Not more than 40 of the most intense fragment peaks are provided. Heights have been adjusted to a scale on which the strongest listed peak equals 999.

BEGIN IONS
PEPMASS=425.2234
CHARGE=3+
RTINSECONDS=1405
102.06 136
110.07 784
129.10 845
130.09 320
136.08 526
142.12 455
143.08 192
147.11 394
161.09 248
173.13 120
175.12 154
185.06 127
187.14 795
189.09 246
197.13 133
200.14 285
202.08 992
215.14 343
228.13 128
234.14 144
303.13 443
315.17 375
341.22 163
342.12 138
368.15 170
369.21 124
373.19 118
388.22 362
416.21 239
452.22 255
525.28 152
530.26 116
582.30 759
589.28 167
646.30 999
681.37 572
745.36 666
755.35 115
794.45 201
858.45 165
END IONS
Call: ITSNLVGHM[Oxidation]ASK
Confidence: 0.99
Competing matches: none
PTMs: oxidation on M9
Molecular formula: C53H92N16O18S
Monoisotopic mass: 1272.6496 Da
Matched intensity: 83%
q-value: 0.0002
Protein: Signal recognition particle 9 kDa protein (Srp9, Q9VSC1)
Position in protein: 65-76
Observed mass: 1272.648 Da
Peak assignments: y6 (646.30), int(SN) (202.08), y1-18 (129.10), a2 (187.14), H immonium (110.07), y6-64 (582.30), y7 (745.36), y7-64 (681.37), int(TSN) (303.13), y1 (147.11), int(SNL) (315.17), a4 (388.22), b2 (215.14), y1-17 (130.09), int(NL-28) (200.14), y4 (452.22), int(TS-28) (161.09), int(TS) (189.09), b4 (416.21), y8-64 (794.45), y5 (589.28), y8 (858.45), y5-64 (525.28), y2 (234.14), int(GHM[Oxidation]) (342.12), b2-18 (197.13), int(NL) (228.13), y7(2+) (373.19), y10(2+) (530.26)

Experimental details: This one is from Drosophila melanogaster. Digestion enzyme: trypsin. Setup: Q Exactive, HCD.